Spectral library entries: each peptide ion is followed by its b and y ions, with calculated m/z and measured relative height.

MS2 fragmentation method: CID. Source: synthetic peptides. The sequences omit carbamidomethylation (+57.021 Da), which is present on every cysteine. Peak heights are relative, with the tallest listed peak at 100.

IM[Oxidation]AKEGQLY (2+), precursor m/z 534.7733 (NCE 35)
182.081 18 y1
261.127 27 b2
295.165 30 y2
323.665 2 b6++
332.164 14 b3
387.694 11 b7++
404.714 2 y7++
444.236 79 b8++
460.259 7 b4
478.231 17 y8++
480.245 3 y4
589.301 4 b5
609.288 6 y5
646.323 3 b6
737.383 16 y6
774.381 53 b7
808.420 100 y7
887.466 28 b8
955.455 12 y8

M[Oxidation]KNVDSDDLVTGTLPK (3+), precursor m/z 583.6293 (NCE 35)
244.166 13 y2
245.128 3 b4++
276.138 3 b2
308.687 1 y6++
357.250 8 y3
358.221 9 y7++
403.671 4 b7++
414.763 4 y8++
458.297 9 y4
461.185 14 b8++
472.277 3 y9++
489.249 4 b4
515.319 49 y5
517.727 73 b9++
529.790 1 y10++
567.261 90 b10++
573.306 4 y11++
604.276 8 b5
616.366 100 y6
617.785 58 b11++
630.820 1 y12++
646.295 6 b12++
691.308 1 b6
696.819 14 b13++
715.435 57 y7
753.361 40 b14++
801.423 2 y15++
801.888 4 b15++
806.335 3 b7
828.519 5 y8
921.362 11 b8
943.546 1 y9
1034.446 11 b9
1133.514 2 b10

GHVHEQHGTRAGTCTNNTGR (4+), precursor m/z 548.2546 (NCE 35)
167.098 2 y3++
195.088 21 b2
232.140 2 y2
275.797 5 b7+++
281.141 1 y5++
294.156 14 b3
294.804 3 b8+++
331.664 2 y6++
333.188 8 y3
344.662 6 b6++
403.191 3 y11+++
404.199 3 b11+++
413.191 16 b7++
431.215 5 b4
441.702 5 b8++
447.231 21 y4
456.889 1 b13+++
490.714 3 y9++
492.226 2 b9++
501.567 34 y14+++
510.232 11 b14+++
526.233 4 y10++
560.258 21 b5
561.274 22 y5
570.276 2 b10++
581.929 17 b16+++
587.268 5 y16+++
604.283 2 y11++
619.943 7 b17+++
632.954 88 y17+++
634.306 1 b12++
653.626 4 b18+++
654.807 17 y12++
662.322 9 y6
665.977 100 y18+++
683.318 33 y13++
684.829 4 b13++
688.316 8 b6
751.847 23 y14++
764.845 4 b14++
815.877 6 y15++
822.352 1 y7
872.390 5 b16++
880.398 11 y16++

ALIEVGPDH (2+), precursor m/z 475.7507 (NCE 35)
185.128 23 b2
298.213 20 b3
368.156 24 y3
383.690 71 y7++
425.178 100 y4
427.255 28 b4
440.232 3 y8++
524.246 41 y5
526.324 66 b5
583.345 21 b6
653.289 54 y6
766.373 51 y7

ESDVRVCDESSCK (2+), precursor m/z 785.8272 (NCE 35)
307.143 6 y2
394.175 3 y3
481.208 11 y4
570.742 1 y9++
587.278 3 b5
610.250 28 y5
620.276 100 y10++
677.790 5 y11++
686.347 2 b6
721.306 13 y12++
725.277 4 y6
846.377 3 b7
885.308 3 y7
961.404 34 b8
984.376 4 y8
1090.447 14 b9
1140.477 1 y9
1177.479 5 b10
1264.511 5 b11
1424.542 5 b12

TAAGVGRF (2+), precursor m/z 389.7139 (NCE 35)
166.086 11 y1
173.092 44 b2
244.129 19 b3
301.151 7 b4
303.672 12 y6++
307.174 5 b7++
322.187 2 y2
339.190 1 y7++
379.209 45 y3
400.219 20 b5
478.277 12 y4
535.299 36 y5
606.336 100 y6
613.342 7 b7
677.373 2 y7

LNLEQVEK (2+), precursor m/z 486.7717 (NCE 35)
147.113 5 y1
228.134 46 b2
276.155 11 y2
341.218 13 b3
373.208 7 y6++
375.224 11 y3
430.230 7 y7++
470.261 11 b4
503.282 23 y4
598.320 4 b5
632.325 48 y5
697.388 9 b6
745.409 100 y6
826.430 7 b7
859.452 14 y7